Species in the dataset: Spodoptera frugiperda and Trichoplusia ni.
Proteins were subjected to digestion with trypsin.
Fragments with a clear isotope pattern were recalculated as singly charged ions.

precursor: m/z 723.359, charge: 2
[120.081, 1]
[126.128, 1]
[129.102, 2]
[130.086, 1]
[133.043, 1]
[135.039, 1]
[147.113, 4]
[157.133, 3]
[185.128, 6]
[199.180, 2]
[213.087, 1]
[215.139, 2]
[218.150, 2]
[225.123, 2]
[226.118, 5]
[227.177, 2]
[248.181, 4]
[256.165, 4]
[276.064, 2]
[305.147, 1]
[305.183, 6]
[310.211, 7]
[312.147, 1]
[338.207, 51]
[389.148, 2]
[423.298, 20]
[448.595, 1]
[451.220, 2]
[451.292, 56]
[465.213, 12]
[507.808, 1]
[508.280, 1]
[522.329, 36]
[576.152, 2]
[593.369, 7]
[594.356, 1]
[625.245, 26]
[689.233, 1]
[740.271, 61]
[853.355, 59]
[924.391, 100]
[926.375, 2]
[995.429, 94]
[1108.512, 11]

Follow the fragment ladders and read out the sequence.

Neutral precursor mass: 1444.703 Da, from m/z 723.359 at charge 2+.

Series: y; read from: C-terminus; start: water plus a proton (19.018):
y1 147.113: +128.095 = K
y2 218.150: +71.037 = A
y3 305.183: +87.033 = S
y4 465.213: +160.030 = C(+57.02)
y5 625.245: +160.032 = C(+57.02)
y6 740.271: +115.026 = D
y7 853.355: +113.084 = L/I
y8 924.391: +71.036 = A
y9 995.429: +71.038 = A
y10 1108.512: +113.083 = L/I
Interval from the last y ion to the full peptide (MH+): 337.20 = a stretch that the mass alone does not identify

Take a proton (1.007) as the start and read the b series from the N-terminus:
b? 225.123: +224.116 = a stretch that the mass alone does not identify
b? 338.207: +113.084 = L/I
b? 451.292: +113.085 = L/I
b? 522.329: +71.037 = A
b? 593.369: +71.040 = A

What the steps support is [224.116 Da]LLAALDC(+57.02)C(+57.02)SAK; they leave the rest open. Mass does not tell L from I, so L stands for either.

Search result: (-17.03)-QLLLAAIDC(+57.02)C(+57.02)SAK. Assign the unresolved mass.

- (-17.03)-QL: calculated 224.116, observed 224.116
The peptide's calculated mass is 1444.705 Da.

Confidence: 0.99
Fragment assignments: 129.102 [y1-H2O], 130.086 [y1-NH3], 133.043 [C(cam) immonium], 147.113 [y1], 157.133 [int(LA-CO)], 185.128 [int(LA)], 199.180 [int(LL-CO)], 218.150 [y2], 225.123 [b2], 227.177 [int(LL)], 256.165 [int(LAA)], 276.064 [int(DC(+57.02))], 305.183 [y3], 310.211 [a3], 338.207 [b3], 389.148 [int(IDC(+57.02))], 423.298 [a4], 451.292 [b4], 465.213 [y4], 522.329 [b5], 593.369 [b6], 625.245 [y5], 740.271 [y6], 853.355 [y7], 924.391 [y8], 995.429 [y9], 1108.512 [y10]